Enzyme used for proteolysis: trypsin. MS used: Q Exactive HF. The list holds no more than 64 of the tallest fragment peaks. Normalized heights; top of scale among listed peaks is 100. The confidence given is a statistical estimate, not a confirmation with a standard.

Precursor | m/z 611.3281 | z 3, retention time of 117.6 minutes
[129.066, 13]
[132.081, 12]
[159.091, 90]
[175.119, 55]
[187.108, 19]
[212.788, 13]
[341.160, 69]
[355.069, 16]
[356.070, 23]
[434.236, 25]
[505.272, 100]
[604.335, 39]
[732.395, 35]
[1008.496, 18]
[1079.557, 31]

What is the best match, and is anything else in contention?
VSIPGWIAFEQVATSAR
Probability correct: 0.99

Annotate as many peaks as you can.
505.27: y5; 159.09: imm W; 341.16: int PGW; 175.12: y1; 604.34: y6; 732.40: y7; 1079.56: y10; 434.24: y4; 187.11: b2; 1008.50: y9

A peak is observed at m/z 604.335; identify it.
At m/z 604.335 the ion is y6, which denotes the last 6 residues (VATSAR), charge 1+.

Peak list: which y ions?
y1, y4, y5, y6, y7, y9 and y10.

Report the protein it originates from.
DNA-binding protein HU 1 (hup1, A0A147F494, Microbacterium testaceum), residues 47 to 63.

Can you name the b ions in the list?
b2.